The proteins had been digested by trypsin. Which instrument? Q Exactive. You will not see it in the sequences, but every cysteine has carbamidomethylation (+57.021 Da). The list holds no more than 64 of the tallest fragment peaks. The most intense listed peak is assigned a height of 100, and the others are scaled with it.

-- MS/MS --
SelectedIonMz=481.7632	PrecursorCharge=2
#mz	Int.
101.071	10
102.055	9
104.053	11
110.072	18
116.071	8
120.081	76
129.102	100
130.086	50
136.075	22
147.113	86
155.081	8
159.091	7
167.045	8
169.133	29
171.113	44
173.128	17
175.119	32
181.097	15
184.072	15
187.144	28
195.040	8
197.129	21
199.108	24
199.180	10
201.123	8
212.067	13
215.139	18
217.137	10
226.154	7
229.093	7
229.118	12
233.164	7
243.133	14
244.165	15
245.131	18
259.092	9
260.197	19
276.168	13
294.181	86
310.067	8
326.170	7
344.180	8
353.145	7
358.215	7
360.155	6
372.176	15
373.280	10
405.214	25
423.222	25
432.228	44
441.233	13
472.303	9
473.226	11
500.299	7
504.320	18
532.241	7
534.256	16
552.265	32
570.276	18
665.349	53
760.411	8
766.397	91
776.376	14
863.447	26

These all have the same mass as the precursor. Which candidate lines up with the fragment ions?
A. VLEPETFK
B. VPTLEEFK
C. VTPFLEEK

B
b and y ions matched: 4 for A, 9 for B and 5 for C.

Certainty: 99%
Identified fragments: 147.113 y1 | 294.181 y2 | 423.222 y3 | 552.265 y4 | 665.349 y5 | 766.397 y6 | 863.447 y7 | 432.228 y7^2 | 197.129 b2 | 129.102 y1-H2O | 130.086 y1-NH3 | 276.168 y2-H2O | 405.214 y3-H2O | 534.256 y4-H2O | 169.133 a2 | 171.113 int PT-CO | 181.097 int PT-H2O | 187.144 int TL-CO | 199.108 int PT | 215.139 int TL | 243.133 int LE | 259.092 int EE | 326.170 int TLE-H2O | 344.180 int TLE | 372.176 int LEE | 441.233 int PTLE | 473.226 int TLEE | 570.276 int PTLEE | 102.055 immonium E | 120.081 immonium F